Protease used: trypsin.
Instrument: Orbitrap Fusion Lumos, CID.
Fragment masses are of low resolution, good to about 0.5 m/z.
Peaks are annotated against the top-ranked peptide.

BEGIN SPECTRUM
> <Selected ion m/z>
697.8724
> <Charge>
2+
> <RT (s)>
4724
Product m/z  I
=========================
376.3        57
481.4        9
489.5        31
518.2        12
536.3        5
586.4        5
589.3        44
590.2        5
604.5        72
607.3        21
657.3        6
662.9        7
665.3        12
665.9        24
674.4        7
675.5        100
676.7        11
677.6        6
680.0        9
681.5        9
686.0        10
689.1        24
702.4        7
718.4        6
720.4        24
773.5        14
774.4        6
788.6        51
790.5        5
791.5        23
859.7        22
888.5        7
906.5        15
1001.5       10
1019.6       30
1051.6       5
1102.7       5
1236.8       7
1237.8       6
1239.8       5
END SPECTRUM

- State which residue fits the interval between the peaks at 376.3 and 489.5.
  Observed difference: 113.2. Matching residue: leucine or isoleucine (L/I). Residue mass: 113.1.

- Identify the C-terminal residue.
  That is lysine (K).

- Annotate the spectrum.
  y1 376.3, y2 489.5, y3 604.5, y4 675.5, y5 788.6, y6 859.7, y8 1102.7, b4 536.3, b5 607.3, b6 720.4, b7 791.5, b8 906.5, b9 1019.6, y3-H2O 586.4, b4-H2O 518.2, b5-H2O 589.3, b6-H2O 702.4, b7-H2O 773.5, b8-H2O 888.5, b9-H2O 1001.5, parent-H2O^2+ 689.1, y4 isotope 676.7

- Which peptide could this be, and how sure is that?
  EYDQALADLK[TMT6plex] (firm, 99%)